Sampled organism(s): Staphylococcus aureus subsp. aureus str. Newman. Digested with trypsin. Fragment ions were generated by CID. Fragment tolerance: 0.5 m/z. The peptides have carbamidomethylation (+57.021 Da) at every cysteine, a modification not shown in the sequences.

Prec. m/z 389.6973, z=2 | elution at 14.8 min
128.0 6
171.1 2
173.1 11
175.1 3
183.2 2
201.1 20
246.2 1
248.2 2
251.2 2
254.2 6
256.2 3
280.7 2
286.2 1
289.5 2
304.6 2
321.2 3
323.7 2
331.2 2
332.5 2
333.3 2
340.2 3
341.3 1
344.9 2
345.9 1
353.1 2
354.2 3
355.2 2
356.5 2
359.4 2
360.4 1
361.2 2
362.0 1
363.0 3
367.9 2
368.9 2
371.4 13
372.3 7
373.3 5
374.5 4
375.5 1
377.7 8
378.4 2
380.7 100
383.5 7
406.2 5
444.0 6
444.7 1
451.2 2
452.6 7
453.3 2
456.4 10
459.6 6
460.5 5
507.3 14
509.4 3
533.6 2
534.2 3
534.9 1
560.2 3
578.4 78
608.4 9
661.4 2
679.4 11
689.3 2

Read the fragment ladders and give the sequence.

The precursor at m/z 389.6973 with charge 2+ has a neutral mass of 777.380 Da.

y-ion ladder, read starting at the C-terminus, from H2O plus a proton (19.018):
y1 175.1: +156.1 = R
y3 406.2: +231.1 = possibly A + C(+57.02)
y4 507.3: +101.1 = T
y5 578.4: +71.1 = A
y6 679.4: +101.0 = T
What remains between the final y ion and the whole peptide (MH+)? 99.0 = V

Reading the b ions from the N-terminus, with a proton (1.007) as the start:
b2 201.1: +200.1 = possibly A + E, or L/I + S, or T + V
b4 373.3: +172.2 = possibly A + T, or D + G
Step from the last b ion to MH+ less water: 387.1 = residues left unassigned

Result: VTAT<231.1>R, incomplete where a mass is shown.

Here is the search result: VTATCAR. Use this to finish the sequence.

The gap of 231.1 is C[+57.0215]A, calculated 231.068.
The peptide's calculated mass is 777.380 Da.

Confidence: 99%
Assigned peaks: 175.1: y(1), 406.2: y(3), 507.3: y(4), 578.4: y(5), 679.4: y(6), 340.2: y(6)^2, 201.1: b(2), 373.3: b(4), 560.2: y(5)-H2O, 183.2: b(2)-H2O, 173.1: a(2), 380.7: parent-H2O^2